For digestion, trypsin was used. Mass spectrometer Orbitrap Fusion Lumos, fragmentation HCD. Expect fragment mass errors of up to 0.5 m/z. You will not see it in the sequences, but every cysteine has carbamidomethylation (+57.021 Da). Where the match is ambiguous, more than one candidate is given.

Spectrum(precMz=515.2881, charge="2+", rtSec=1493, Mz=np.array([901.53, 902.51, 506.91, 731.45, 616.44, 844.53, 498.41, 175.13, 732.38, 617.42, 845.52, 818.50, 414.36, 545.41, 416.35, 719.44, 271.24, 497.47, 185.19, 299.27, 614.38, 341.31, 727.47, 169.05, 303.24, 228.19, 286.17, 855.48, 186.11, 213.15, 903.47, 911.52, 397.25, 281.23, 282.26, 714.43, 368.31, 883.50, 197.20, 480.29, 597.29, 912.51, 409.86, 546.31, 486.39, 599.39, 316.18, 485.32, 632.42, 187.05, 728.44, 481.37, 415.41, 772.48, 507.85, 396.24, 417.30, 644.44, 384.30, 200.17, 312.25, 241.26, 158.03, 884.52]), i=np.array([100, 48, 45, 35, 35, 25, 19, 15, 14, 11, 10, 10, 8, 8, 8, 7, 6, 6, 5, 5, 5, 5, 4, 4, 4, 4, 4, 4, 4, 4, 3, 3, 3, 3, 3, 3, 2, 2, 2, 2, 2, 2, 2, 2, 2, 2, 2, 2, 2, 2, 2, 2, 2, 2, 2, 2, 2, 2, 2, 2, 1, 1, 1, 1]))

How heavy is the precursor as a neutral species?
Computed: 1028.562 Da. Method: (m/z − 1.00728) × 2.

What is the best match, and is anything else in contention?
KGLDAEIQR - near certain

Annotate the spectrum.
175.13: y1, 271.24: a3, 281.23: b3-H2O, 286.17: y2-NH3, 299.27: b3, 303.24: y2, 397.25: b4-NH3, 414.36: b4, 415.41: b4+i, 416.35: y3, 417.30: y3+i, 485.32: b5, 545.41: y4, 546.31: y4+i, 597.29: b6-NH3, 614.38: b6, 616.44: y5, 617.42: y5+i, 714.43: y6-NH3, 727.47: b7, 728.44: b7+i, 731.45: y6, 732.38: y6+i, 844.53: y7, 845.52: y7+i, 855.48: b8, 883.50: y8-H2O, 901.53: y8, 902.51: y8+i

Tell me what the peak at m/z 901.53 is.
The ion y8 accounts for m/z 901.53: the last 8 residues (GLDAEIQR), charge 1+.

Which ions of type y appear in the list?
y1, y2, y3, y4, y5, y6, y7 and y8.

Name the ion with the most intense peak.
Assignment for m/z 901.53: y8, i.e. the last 8 residues (GLDAEIQR), charge 1+.

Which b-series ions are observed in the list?
b3, b4, b5, b6, b7 and b8.